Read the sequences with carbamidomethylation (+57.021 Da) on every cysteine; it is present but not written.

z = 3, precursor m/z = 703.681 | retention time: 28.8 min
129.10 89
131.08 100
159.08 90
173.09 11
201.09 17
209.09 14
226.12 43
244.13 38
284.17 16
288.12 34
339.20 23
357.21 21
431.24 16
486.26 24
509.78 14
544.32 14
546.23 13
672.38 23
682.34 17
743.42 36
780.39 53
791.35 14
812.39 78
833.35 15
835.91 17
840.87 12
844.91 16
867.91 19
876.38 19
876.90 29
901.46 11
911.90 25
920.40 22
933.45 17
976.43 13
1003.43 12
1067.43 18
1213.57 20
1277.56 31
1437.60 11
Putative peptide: DKLEPYTEDM[Oxidation]KAQIQQR [0.99]
Theoretical neutral mass: 2108.0208 Da
Backbone bonds with an ion: 9 of 16
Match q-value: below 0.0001
Precursor neutral mass: 2108.021 Da
Fragment matches: b2-H2O+ at 226.12 | b2+ at 244.13 | b3-H2O+ at 339.20 | b3+ at 357.21 | y3+ at 431.24 | b4+ at 486.26 | y8++ at 509.78 | y4+ at 544.32 | y5+ at 672.38 | y11++ at 682.34 | y6+ at 743.42 | y13-CH4SO++ at 780.39 | y13++ at 812.39 | y14-H2O++ at 867.91 | y15-CH4SO++ at 901.46 | y15++ at 933.45
Further peaks fit a co-eluting peptide: SAEAADKCPLM[Oxidation]ECEFAHK/3 at m/z 703.97, with b2+ at 159.08 | y2+ at 284.17 | b3+ at 288.12 | y6+ at 791.35 | b8+ at 833.35 | y7+ at 920.40 | y8+ at 1067.43 | y10+ at 1277.56 | y11+ at 1437.60

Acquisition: Source organism: Dicentrarchus labrax. The sample was digested using trypsin. MS used: Orbitrap Exploris 480.